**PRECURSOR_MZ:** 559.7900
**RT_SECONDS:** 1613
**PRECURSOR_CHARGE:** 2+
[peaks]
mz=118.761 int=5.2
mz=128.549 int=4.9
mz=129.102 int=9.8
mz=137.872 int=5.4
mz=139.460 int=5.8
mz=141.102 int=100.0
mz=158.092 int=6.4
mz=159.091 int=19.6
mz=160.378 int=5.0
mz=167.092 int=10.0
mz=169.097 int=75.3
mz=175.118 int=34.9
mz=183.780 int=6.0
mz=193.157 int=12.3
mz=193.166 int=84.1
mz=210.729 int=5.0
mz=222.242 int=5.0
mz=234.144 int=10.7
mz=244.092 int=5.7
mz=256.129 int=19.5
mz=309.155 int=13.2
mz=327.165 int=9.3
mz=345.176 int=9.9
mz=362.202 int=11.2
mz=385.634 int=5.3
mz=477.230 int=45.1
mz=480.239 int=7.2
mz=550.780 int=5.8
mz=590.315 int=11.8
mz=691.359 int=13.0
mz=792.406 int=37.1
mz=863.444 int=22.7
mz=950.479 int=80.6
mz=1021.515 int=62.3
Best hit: PASATTLDQSK (99%)
Elemental formula: C46H79N13O19 | Mass error: +3.5 ppm | From protein: Aminopeptidase N (ANPEP, P15144) | Position in protein: 59-69 | Taxon: Homo sapiens | Precursor neutral mass: 1117.565 Da | Residues whose order the peaks leave open: S10-K11
Fragment ions: 129.10 [y1-H2O]; 141.10 [a2]; 169.10 [b2]; 234.14 [y2]; 244.09 [internal-DQ]; 256.13 [b3]; 309.16 [b4-H2O]; 327.17 [b4]; 345.18 [y3-NH3]; 362.20 [y3]; 477.23 [y4]; 550.78 [precursor-H2O^2+]; 590.32 [y5]; 691.36 [y6]; 792.41 [y7]; 863.44 [y8]; 950.48 [y9]; 1021.52 [y10]

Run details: Source species: Homo sapiens. Sample conditions: extract: depleted plasma, basic reversed-phase peptide fraction; fraction: 8. Fragmentation used: HCD.